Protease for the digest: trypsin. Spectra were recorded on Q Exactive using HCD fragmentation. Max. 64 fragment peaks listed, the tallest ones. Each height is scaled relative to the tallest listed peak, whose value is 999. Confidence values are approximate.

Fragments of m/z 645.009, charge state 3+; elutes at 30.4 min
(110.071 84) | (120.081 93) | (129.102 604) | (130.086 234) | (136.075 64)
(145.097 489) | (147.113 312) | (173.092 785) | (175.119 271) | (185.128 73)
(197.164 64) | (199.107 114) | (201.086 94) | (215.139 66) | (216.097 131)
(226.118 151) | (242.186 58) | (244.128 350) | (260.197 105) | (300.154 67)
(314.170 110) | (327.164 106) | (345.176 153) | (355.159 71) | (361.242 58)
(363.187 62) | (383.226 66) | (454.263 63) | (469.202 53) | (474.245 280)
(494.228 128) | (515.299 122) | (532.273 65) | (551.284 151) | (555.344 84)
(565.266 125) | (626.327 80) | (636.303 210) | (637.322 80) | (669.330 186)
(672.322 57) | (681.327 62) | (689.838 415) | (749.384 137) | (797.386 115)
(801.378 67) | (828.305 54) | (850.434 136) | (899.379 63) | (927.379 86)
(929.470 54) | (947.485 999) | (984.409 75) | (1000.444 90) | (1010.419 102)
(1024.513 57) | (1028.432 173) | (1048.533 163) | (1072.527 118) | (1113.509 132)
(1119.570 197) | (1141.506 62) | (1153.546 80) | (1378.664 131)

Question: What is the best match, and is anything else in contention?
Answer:
1. KLAEIPQENIQHELDR - 0.99

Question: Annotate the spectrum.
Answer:
* 689.838 = y11^2+
* 175.119 = y1
* 669.330 = y5
* 1378.664 = y11
* 797.386 = y6
* 555.344 = b5
* 110.071 = imm H
* 1153.546 = y9
* 532.273 = y4
* 681.327 = y11-NH3^2+
* 242.186 = b2
* 1024.513 = y8

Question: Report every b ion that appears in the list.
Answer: b2 and b5.

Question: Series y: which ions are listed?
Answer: y1, y4, y5, y6, y8, y9 and y11.

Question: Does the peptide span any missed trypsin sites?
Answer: 1: after K1.